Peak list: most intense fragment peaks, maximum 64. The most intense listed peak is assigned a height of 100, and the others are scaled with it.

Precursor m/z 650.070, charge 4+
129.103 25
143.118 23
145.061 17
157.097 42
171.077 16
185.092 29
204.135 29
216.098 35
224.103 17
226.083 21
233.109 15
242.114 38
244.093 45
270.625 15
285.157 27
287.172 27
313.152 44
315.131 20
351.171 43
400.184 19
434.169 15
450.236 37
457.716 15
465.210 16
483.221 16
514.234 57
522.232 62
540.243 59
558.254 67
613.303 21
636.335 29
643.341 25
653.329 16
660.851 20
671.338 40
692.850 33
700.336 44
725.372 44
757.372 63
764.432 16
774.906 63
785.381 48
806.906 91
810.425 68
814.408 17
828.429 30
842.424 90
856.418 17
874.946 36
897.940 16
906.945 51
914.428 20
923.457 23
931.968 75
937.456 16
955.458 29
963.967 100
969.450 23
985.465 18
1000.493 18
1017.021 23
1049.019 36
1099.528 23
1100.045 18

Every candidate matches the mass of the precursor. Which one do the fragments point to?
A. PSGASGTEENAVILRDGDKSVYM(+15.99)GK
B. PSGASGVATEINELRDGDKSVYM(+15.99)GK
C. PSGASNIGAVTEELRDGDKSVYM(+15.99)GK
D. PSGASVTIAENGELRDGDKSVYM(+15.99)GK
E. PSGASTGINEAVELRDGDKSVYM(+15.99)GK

PSGASTGINEAVELRDGDKSVYM(+15.99)GK, candidate E. Totals of matched b and y ions: 14 for A, 16 for B, 16 for C, 15 for D and 22 for E.

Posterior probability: 0.99
Fragment matches: 204.14 (y2), 351.17 (y3), 514.23 (y4), 613.30 (y5), 700.34 (y6), 828.43 (y7), 692.85 (y12++), 757.37 (y13++), 806.91 (y14++), 842.42 (y15++), 906.95 (y16++), 963.97 (y17++), 1049.02 (y19++), 185.09 (b2), 242.11 (b3), 313.15 (b4), 400.18 (b5), 558.25 (b7), 671.34 (b8), 785.38 (b9), 914.43 (b10), 985.47 (b11), 129.10 (y1-H2O), 287.17 (y3-CH4SO), 450.24 (y4-CH4SO), 636.34 (y6-CH4SO), 764.43 (y7-CH4SO), 810.43 (y7-H2O), 660.85 (y12-CH4SO++), 725.37 (y13-CH4SO++), 774.91 (y14-CH4SO++), 874.95 (y16-CH4SO++), 897.94 (y16-H2O++), 931.97 (y17-CH4SO++), 955.46 (y17-NH3++), 1017.02 (y19-CH4SO++), 224.10 (b3-H2O), 483.22 (b6-H2O), 540.24 (b7-H2O), 653.33 (b8-H2O), 157.10 (a2), 285.16 (a4), 643.34 (a8), 145.06 (internal SG), 216.10 (internal SGA), 226.08 (internal NE-H2O), 244.09 (internal NE), 315.13 (internal NEA)